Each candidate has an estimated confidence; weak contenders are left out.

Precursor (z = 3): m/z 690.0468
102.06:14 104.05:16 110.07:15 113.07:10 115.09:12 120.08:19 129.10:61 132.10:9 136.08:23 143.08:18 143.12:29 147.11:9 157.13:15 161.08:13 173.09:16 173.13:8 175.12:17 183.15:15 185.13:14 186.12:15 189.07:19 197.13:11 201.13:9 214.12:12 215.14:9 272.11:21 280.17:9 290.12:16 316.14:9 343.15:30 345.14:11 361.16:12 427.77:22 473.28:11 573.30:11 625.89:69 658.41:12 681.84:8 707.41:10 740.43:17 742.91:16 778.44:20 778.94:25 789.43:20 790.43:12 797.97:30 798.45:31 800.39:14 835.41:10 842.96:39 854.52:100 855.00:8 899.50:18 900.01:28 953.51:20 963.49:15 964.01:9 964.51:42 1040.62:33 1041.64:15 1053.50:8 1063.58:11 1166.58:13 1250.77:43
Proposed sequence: GMTAIDTGAPISVPVGKGALGR, fairly confident
Modified residues: none
Chemical formula: C89H154N26O28S
Precursor mass error: +1.9 ppm
Intensity explained: 41%
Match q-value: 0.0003
From protein: ATP synthase subunit beta (atpD, A0A4P6I4U9)
Residues: 75-96
Neutral mass: 2067.119 Da
Order not shown by the fragments: G1-M2, T7-A9, P10-I11, S12-V13, P14-V15, G16-K17, G18-G21
Identified fragments:
  104.05 imm(M)
  161.08 a2
  175.12 y1
  189.07 b2
  272.11 b3-H2O
  290.12 b3
  343.15 b4-H2O
  345.14 internal DTGA
  361.16 b4
  427.77 y9^2+
  473.28 y5
  625.89 y13^2+
  658.41 y7
  740.43 y16^2+
  789.43 b17-H2O^2+
  797.97 y17^2+
  854.52 y9
  1040.62 y11
  1250.77 y13

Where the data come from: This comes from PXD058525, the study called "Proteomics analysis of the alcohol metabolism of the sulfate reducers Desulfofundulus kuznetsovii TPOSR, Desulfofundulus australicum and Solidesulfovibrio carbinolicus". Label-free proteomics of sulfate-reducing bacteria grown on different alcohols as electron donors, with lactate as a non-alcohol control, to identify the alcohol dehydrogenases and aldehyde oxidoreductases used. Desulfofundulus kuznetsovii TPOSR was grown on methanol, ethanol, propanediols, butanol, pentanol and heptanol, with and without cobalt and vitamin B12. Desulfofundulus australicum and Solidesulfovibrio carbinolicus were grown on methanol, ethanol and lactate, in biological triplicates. Sample details: material: cells; genotype: wild type; treatment: electron donor: methanol; dose: 20 mM; medium: sulfate basal medium with cobalt and vitamin B12; time: mid-exponential phase. Enzymatic digestion was performed using trypsin. The instrument was Orbitrap Exploris 480, and the fragmentation method was HCD.